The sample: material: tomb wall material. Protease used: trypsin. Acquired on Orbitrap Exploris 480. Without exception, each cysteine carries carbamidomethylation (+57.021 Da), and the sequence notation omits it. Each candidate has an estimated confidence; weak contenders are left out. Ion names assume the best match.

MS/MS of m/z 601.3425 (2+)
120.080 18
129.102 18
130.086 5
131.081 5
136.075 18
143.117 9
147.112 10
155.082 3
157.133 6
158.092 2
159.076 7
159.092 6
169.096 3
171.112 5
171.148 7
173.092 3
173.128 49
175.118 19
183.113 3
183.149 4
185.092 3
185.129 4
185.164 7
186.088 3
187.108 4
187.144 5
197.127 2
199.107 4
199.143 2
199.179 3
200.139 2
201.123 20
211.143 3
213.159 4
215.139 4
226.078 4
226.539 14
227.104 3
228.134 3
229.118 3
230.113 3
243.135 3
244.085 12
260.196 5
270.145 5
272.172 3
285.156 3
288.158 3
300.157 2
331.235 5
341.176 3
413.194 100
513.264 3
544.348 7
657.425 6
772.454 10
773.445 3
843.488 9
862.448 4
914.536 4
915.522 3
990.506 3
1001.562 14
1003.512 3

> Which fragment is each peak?
147.11 y1; 260.20 y2; 331.24 y3; 544.35 y6; 657.43 y7; 772.45 y8; 843.49 y9; 914.54 y10; 1001.56 y11; 201.12 b2; 288.16 b3; 129.10 y1-H2O; 130.09 y1-NH3; 183.11 b2-H2O; 270.15 b3-H2O; 341.18 b4-H2O; 173.13 a2; 228.13 int. LGG; 230.11 int. SAA; 285.16 int. GGVA; 300.16 int. ADL

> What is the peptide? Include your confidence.
1. SLSAADLGGVAIK 99%

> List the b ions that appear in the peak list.
b2 and b3.